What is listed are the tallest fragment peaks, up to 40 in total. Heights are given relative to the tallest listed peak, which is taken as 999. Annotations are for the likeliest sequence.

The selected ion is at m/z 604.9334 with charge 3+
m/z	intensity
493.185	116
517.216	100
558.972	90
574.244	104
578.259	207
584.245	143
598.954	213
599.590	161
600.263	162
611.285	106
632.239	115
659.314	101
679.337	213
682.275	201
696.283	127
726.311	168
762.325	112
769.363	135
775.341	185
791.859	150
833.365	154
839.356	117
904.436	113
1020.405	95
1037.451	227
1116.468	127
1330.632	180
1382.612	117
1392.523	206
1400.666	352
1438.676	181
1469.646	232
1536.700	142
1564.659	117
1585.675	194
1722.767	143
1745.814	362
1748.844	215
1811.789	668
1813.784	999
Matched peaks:
ion	m/z
y8	1037.451
y5	679.337
y13^2+	833.365
b5-CH4SO	584.245
y12	1536.700
b11^2+	696.283
y11-NH3	1382.612
b8	1020.405
Sequences that fit:
  M[Oxidation]EHSFKDENQEFQK	75%
Neutral mass: 1811.778 Da

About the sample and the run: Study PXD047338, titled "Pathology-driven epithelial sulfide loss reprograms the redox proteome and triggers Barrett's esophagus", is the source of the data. Material from Homo sapiens was analysed. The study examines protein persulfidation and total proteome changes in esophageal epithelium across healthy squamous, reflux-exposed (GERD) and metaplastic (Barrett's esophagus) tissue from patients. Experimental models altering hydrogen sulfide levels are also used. Digestion of the proteins employed trypsin. Source instrument: timsTOF Pro 2.